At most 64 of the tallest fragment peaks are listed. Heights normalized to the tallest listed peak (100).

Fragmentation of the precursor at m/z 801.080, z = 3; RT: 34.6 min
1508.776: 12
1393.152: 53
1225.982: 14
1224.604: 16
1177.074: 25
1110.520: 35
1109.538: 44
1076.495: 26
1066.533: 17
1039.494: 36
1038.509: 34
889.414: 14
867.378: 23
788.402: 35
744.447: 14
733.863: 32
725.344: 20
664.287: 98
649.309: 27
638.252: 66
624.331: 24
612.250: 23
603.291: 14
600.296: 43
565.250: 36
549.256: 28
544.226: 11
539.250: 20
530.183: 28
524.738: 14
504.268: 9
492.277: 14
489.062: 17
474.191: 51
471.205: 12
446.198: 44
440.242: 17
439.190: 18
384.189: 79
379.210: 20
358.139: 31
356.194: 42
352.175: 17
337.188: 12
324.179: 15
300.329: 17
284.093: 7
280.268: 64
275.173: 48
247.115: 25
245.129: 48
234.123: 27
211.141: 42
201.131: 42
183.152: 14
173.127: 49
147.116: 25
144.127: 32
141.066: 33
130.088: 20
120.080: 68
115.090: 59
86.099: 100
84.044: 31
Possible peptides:
* SLSGGFYPISGILANDSVMLTMK, 0.90
Elemental formula: C107H173N25O33S2
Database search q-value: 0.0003
Taxon: Apis mellifera
Fragment assignments: 147.12 [y1 +K], 379.21 [y3 +TM], 492.28 [y4 +L], 1038.51 [y9], 1109.54 [y10 +A], 201.13 [b2 +SL], 549.26 [b6], 1066.53 [b11], 130.09 [y1-NH3], 603.29 [y11-NH3²⁺], 788.40 [y15-NH3²⁺], 384.19 [b5-H2O], 173.13 [a2], 86.10 [immonium L/I], 120.08 [immonium F]

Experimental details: The sample originates from Apis mellifera. The study catalogues the proteins of honeybee sperm. Sperm was separated from seminal fluid of pooled ejaculates from sexually mature males and analysed by 2D PAGE with LC-MS of spots and by gel-free MudPIT. Sample details: material: sperm; time: adult male, 2-3 weeks after emergence; method: MudPIT, strong cation exchange then C18, Agilent QTOF. Protease used: trypsin.